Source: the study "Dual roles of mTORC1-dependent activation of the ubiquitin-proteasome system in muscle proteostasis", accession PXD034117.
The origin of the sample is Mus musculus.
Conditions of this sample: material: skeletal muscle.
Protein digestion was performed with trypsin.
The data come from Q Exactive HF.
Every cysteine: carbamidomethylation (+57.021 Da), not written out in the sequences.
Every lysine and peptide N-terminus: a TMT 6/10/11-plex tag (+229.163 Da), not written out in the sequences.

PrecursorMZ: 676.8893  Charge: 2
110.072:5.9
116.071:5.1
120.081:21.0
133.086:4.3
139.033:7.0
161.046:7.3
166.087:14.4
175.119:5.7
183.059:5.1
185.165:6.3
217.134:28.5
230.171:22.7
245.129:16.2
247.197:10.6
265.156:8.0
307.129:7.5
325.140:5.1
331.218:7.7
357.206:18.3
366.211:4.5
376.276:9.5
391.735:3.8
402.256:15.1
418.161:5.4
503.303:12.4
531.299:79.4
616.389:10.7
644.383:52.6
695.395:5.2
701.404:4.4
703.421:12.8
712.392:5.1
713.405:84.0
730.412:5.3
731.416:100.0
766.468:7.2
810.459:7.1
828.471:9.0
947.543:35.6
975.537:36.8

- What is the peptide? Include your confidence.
  1. TAELSPFIVF, very strong, 99%

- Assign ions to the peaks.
  immonium F = 120.08 | y1 = 166.09 | int. PF-CO = 217.13 | intact tag = 230.17 | int. PF = 245.13 | y2 = 265.16 | b1 = 331.22 | b2 = 402.26 | a3 = 503.30 | b3 = 531.30 | a4 = 616.39 | b4 = 644.38 | a5 = 703.42 | b5-H2O = 713.41 | b5 = 731.42 | b6-H2O = 810.46 | b6 = 828.47 | a7 = 947.54 | b7 = 975.54